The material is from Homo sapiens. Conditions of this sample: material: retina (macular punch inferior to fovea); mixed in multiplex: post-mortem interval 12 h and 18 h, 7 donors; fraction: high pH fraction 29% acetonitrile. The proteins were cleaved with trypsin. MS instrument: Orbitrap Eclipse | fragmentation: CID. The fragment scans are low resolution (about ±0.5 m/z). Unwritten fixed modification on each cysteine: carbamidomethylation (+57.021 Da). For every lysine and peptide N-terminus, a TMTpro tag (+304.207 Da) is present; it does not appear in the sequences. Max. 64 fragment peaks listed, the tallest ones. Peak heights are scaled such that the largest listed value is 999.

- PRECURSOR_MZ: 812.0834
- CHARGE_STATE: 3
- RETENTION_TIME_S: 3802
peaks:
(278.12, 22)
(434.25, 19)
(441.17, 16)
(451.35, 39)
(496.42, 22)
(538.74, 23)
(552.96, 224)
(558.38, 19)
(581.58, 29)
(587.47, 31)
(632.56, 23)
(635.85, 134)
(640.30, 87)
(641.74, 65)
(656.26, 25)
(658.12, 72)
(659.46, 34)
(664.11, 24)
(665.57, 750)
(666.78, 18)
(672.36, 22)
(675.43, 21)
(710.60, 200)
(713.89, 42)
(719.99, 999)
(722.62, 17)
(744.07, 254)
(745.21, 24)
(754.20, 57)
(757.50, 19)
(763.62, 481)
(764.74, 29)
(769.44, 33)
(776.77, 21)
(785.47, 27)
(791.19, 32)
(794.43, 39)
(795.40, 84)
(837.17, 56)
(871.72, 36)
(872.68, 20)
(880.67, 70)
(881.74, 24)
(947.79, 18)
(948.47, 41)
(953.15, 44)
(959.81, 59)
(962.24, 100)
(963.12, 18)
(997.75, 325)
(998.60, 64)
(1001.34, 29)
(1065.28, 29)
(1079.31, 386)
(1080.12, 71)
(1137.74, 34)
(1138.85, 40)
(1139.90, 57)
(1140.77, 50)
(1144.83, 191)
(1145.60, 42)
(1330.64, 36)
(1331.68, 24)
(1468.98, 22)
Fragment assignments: 278.12: y2, 434.25: b1, 441.17: y3, 552.96: b4^2+, 635.85: b11-H2O^3+, 665.57: b12^3+, 672.36: b3, 675.43: y5, 719.99: b13^3+, 744.07: b8^2+, 763.62: b14^3+, 837.17: b9^2+, 880.67: b10^2+, 948.47: y7, 962.24: b11^2+, 997.75: b12^2+, 1001.34: y14^2+, 1079.31: b13^2+, 1144.83: b14^2+, 1330.64: y11, 1331.68: y11 M+1
Proposed peptide: ETHKPLGDWSYAYMQ, probability 0.99
Modified residues: only the fixed ones
Matched intensity: 70%
Source protein: Delta-1-pyrroline-5-carboxylate dehydrogenase, mitochondrial (ALDH4A1, P30038)
Protein's organism: Homo sapiens